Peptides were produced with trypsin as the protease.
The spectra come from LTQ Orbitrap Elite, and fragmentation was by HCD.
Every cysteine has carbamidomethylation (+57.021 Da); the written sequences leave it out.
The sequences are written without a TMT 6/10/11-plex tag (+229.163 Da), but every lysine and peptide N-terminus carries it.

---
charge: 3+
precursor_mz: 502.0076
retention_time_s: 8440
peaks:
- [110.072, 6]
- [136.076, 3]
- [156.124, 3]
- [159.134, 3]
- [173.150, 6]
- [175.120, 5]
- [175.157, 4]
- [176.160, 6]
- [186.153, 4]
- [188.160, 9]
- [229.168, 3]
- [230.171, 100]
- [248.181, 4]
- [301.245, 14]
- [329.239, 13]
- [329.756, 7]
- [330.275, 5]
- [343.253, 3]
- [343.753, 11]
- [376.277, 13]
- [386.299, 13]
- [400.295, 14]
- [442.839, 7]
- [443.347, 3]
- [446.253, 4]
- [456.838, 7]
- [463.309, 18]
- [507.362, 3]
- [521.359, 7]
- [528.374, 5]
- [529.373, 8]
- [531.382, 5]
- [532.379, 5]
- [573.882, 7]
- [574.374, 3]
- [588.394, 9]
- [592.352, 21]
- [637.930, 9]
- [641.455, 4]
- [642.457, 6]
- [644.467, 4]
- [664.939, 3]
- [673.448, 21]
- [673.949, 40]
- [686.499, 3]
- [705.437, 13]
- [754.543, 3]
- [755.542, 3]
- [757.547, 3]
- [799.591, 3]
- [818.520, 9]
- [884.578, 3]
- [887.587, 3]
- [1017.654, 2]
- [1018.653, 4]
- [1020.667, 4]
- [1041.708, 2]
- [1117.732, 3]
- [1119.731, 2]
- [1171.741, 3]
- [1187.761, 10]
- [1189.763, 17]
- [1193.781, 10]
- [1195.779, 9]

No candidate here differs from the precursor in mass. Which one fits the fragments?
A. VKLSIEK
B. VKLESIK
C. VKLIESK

Candidate C. Match counts for b and y ions: 9 for A, 9 for B and 14 for C.

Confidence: 99%
Matched peaks:
230.17 tag ion
301.25 a1
329.24 b1
343.75 b2++
376.28 y1
400.30 b3++
456.84 b4++
463.31 y2
521.36 b5++
588.39 y6++
592.35 y3
686.50 b2
705.44 y4
799.59 b3
818.52 y5
1041.71 b5